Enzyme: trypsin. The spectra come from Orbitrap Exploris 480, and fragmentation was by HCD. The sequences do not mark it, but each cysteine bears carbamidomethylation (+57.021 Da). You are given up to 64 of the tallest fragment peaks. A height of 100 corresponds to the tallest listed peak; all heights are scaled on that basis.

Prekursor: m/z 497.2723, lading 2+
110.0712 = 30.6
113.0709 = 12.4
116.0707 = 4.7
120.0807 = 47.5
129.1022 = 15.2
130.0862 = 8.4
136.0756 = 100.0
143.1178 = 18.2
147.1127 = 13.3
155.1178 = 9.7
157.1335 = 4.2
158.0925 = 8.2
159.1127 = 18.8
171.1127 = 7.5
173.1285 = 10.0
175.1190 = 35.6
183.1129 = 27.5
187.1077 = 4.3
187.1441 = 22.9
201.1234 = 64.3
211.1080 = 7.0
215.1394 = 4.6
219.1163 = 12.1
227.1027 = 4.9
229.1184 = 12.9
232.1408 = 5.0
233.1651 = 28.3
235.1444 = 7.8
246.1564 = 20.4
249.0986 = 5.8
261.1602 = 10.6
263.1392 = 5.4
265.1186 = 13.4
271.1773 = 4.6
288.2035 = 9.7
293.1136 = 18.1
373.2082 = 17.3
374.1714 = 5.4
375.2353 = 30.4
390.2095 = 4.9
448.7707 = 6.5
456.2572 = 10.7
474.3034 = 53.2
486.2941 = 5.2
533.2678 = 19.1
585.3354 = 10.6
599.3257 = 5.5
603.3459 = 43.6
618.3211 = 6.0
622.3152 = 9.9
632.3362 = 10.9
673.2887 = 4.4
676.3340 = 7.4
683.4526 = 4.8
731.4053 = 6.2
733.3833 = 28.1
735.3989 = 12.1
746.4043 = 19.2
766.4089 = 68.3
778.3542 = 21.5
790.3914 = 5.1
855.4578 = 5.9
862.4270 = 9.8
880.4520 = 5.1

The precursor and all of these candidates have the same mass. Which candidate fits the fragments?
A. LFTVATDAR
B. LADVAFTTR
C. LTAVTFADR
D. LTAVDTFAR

Best fit: A
The number of matched b and y ions is 7 for A, 2 for B, 5 for C and 5 for D.

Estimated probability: 0.99
Assigned peaks: 175.1190 y1; 246.1564 y2; 533.2678 y5; 632.3362 y6; 733.3833 y7; 880.4520 y8; 261.1602 b2; 158.0925 y1-NH3; 233.1651 a2; 373.2082 internal TVAT; 120.0807 imm(F)
Apparently also in the isolation window: EVYEVSLR [z=2] - 229.1184 b2; 288.2035 y2; 375.2353 y3; 474.3034 y4; 603.3459 y5; 766.4089 y6